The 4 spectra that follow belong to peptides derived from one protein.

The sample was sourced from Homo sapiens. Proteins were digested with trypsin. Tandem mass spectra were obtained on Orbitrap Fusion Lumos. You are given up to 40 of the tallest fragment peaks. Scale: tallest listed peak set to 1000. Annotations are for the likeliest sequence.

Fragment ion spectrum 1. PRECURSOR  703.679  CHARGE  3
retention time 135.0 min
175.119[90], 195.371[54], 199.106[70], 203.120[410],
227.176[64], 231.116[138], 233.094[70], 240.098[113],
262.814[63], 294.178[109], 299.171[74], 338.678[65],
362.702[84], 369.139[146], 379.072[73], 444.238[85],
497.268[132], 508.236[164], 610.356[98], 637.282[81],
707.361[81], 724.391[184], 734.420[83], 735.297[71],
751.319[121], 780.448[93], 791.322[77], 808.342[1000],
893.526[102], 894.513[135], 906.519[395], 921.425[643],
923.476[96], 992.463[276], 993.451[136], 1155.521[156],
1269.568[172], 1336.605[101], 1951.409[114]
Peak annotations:
175.119,y1 +R
508.236,y4 +MVC
637.282,y5 +E
751.319,y6 +N
808.342,y7 +G
921.425,y8 +L
992.463,y9 +A
1155.521,y10 +Y
1269.568,y11 +N
231.116,b2 +MV
791.322,y7-NH3
203.120,a2
199.106,int(PT)
299.171,int(INA)
497.268,int(PTINA)
610.356,int(PTINAI)
Sequence: MVPTINAINYALGNEMVCR (confidence 0.99)

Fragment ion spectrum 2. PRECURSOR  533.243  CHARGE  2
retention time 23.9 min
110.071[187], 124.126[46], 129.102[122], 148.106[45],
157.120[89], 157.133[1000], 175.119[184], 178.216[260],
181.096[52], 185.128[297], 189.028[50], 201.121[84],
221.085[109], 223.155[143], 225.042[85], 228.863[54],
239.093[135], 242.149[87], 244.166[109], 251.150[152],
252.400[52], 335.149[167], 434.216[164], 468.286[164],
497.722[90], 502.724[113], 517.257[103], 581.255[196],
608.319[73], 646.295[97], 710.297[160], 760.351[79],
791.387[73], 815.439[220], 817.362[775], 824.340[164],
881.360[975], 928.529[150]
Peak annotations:
175.119,y1 +R
335.149,y2 +C(cam)
434.216,y3 +V
581.255,y4 +M(ox)
710.297,y5 +E
824.340,y6 +N
881.360,y7 +G
497.722,y8 2+ +L
185.128,b2 +AL
242.149,b3 +G
517.257,y4-CH4SO
646.295,y5-CH4SO
817.362,y7-CH4SO
157.133,a2
Sequence: ALGNEM(ox)VC(cam)R (confidence 0.99)

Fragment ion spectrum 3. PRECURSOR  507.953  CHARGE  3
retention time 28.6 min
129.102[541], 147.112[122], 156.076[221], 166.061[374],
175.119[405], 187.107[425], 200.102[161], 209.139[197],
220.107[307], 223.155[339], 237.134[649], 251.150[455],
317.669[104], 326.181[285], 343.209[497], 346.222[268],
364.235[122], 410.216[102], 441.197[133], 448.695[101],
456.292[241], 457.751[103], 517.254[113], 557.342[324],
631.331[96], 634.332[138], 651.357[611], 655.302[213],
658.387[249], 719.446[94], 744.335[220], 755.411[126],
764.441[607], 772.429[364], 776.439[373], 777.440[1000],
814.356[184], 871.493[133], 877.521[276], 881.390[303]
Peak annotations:
175.119,y1 +R
343.209,y3 +PA
456.292,y4 +L
557.342,y5 +T
658.387,y6 +T
772.429,y7 +N
871.493,y8 +V
410.216,b4
651.357,b6 +LQ
326.181,b6 2+
755.411,y7-NH3
634.332,b6-NH3
317.669,b6-NH3 2+
Sequence: KSGHLQVNTTLPAR (confidence 0.99)

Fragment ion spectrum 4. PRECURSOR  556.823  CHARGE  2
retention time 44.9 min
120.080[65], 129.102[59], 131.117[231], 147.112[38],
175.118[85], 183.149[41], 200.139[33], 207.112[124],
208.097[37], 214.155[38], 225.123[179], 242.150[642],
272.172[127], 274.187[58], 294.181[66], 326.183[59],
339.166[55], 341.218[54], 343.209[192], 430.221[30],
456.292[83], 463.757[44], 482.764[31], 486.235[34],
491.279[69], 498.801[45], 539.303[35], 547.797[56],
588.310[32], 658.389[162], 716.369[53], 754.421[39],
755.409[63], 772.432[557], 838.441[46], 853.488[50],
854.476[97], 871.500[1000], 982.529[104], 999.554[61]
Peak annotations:
175.118,y1 +R
343.209,y3 +PA
456.292,y4 +L
658.389,y6 +TT
772.432,y7 +N
871.500,y8 +V
999.554,y9 +Q
242.150,b2 +LQ
341.218,b3 +V
326.183,y3-NH3
754.421,y7-H2O
755.409,y7-NH3
853.488,y8-H2O
854.476,y8-NH3
982.529,y9-NH3
491.279,y9-H2O 2+
225.123,b2-NH3
214.155,a2
Sequence: LQVNTTLPAR (confidence 0.99)

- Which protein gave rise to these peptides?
  RPE-retinal G protein-coupled receptor (RGR, P47804).

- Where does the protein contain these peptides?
  KSGHLQVNTTLPAR (205-218), LQVNTTLPAR (209-218), MVPTINAINYALGNEMVCR (256-274), ALGNEMVCR (266-274).

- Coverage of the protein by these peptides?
  They cover 11% of the protein, 33 of its 291 residues.